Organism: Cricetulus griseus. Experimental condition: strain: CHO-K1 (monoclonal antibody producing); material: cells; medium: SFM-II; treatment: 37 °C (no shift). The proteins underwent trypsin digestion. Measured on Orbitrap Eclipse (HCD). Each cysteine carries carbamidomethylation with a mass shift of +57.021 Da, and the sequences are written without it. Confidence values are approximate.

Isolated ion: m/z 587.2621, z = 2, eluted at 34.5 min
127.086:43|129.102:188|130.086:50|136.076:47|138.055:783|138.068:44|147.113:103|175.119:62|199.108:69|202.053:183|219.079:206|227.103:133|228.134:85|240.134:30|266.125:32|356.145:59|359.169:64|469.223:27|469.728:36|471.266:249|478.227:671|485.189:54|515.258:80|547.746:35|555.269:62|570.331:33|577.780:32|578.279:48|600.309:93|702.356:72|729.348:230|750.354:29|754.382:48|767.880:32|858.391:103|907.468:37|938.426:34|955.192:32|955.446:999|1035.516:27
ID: AM(+15.99)PEEEPAAGR
Est. probability: 99%
Mods: oxidation on M2 | Calculated mass: 1172.5132 Da | Explained intensity: 58% | Order taken from the database: A1-M2, P7-G10
Assigned peaks: 175.12 -> y1; 199.11 -> internal PE-CO; 219.08 -> b2; 227.10 -> internal PE; 240.13 -> internal PAA; 356.15 -> internal PEE; 469.22 -> y9-H2O(2+); 471.27 -> y5; 478.23 -> y9(2+); 485.19 -> internal PEEE; 600.31 -> y6; 729.35 -> y7; 858.39 -> y8; 938.43 -> y9-NH3; 955.45 -> y9